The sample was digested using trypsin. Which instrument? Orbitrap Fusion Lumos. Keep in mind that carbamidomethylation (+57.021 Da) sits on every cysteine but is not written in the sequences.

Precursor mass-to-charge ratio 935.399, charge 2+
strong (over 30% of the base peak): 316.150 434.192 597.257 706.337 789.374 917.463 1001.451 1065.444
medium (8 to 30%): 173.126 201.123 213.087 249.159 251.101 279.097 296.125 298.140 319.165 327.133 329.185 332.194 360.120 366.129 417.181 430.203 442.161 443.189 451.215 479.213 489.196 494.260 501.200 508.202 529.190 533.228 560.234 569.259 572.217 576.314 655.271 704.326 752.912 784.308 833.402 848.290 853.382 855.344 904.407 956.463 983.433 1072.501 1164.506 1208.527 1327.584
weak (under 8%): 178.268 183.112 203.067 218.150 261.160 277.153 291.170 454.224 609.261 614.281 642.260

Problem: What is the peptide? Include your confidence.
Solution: LSDYYYPDM[Oxidation]PN[Deamidated]FEAK
Est. probability: 0.98

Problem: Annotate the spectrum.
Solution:
a2	173.126
b2-18	183.112
b2	201.123
y2	218.150
b3-18	298.140
b3	316.150
y3-18	329.185
int(PDM[Oxidation])	360.120
int(SDY)	366.129
int(DYY)	442.161
a4	451.215
b4	479.213
int(PN[Deamidated]FE)	489.196
y4	494.260
int(SDYY)	529.190
y9(2+)	533.228
int(PN[Deamidated]FEA)	560.234
y6	706.337
y7-64	789.374
y7	853.382
y8-64	904.407
y9-64	1001.451
y9	1065.444
y11-64	1327.584

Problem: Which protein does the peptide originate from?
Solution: Uncharacterized protein (g.35895, A0A1B6EMD9, Cuerna arida), residues 234 to 248; it is shared, with other genes numbering 4.

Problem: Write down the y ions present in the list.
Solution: y2, y4, y6, y7 and y9.

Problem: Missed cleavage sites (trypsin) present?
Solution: None were missed.